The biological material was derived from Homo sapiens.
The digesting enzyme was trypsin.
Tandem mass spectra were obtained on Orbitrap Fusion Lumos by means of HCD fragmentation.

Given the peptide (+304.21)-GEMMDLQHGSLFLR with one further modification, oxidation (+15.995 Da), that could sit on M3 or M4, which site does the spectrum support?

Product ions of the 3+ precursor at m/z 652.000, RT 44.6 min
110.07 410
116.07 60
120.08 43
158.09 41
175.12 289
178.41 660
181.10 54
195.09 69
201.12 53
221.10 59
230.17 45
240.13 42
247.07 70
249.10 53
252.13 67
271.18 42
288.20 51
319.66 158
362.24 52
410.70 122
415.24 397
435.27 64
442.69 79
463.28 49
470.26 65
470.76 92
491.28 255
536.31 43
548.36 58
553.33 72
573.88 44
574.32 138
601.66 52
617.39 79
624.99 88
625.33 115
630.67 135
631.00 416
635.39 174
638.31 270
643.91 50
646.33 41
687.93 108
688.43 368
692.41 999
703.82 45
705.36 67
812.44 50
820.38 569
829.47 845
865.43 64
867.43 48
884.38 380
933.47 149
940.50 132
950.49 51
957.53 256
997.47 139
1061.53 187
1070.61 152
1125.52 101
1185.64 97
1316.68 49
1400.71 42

A modification at M3 accounts for b(3) at 638.31 and y(11) at 1316.68, whereas one at M4 does not. The site is M3: (+304.21)-GEM(+15.99)MDLQHGSLFLR.

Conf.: very high
What each peak is: 692.41 (y(6)) | 829.47 (y(7)) | 820.38 (b(5)-CH4SO) | 110.07 (Imm-H) | 415.24 (y(7)^2+) | 884.38 (b(5)) | 175.12 (y(1)) | 638.31 (b(3)) | 957.53 (y(8)) | 491.28 (b(2)) | 1061.53 (b(7)-CH4SO) | 635.39 (y(5)) | 1070.61 (y(9)) | 933.47 (b(6)-CH4SO) | 997.47 (b(6)) | 574.32 (b(3)-CH4SO) | 630.67 (parent-CH4SO^3+) | 940.50 (y(8)-NH3) | 1125.52 (b(7)) | 1185.64 (y(10)) | 470.76 (y(8)-NH3^2+) | 247.07 (int MD) | 195.09 (int HG) | 705.36 (b(4)-CH4SO) | 470.26 (y(8)-H2O^2+) | 435.27 (y(3)) | 548.36 (y(4)) | 201.12 (int SL) | 362.24 (b(1)) | 288.20 (y(2)) | 812.44 (y(7)-NH3) | 1316.68 (y(11)) | 463.28 (a(2)) | 703.82 (b(10)^2+) | 120.08 (Imm-F) | 271.18 (y(2)-NH3) | 646.33 (parent-NH3^3+) | 158.09 (y(1)-NH3)